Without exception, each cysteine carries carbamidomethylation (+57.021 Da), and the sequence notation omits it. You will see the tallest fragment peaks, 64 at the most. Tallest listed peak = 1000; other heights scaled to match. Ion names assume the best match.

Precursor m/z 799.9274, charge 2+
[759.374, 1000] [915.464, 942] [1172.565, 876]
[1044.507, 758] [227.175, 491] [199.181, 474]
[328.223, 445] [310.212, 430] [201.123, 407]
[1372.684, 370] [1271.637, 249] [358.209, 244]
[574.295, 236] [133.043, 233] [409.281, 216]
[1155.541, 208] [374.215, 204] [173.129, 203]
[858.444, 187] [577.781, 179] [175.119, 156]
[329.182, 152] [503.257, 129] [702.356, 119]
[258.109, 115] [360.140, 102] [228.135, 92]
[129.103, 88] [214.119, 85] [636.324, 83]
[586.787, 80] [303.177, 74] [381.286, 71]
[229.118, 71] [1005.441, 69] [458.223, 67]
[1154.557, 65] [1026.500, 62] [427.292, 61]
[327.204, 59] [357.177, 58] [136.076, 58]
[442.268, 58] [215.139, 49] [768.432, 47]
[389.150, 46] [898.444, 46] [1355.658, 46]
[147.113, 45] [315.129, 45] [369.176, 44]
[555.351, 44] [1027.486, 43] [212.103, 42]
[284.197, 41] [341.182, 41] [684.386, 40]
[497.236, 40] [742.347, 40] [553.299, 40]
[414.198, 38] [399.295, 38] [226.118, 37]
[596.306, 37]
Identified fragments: -
Interpretation: unassigned
Measured neutral mass: 1597.840 Da

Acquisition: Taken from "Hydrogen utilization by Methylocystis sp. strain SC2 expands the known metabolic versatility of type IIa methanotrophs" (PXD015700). Sample species: Methylocystis hydrogenophila. Sample details: strain: SC2; material: cells. Enzyme: trypsin. The spectra were recorded on Q Exactive.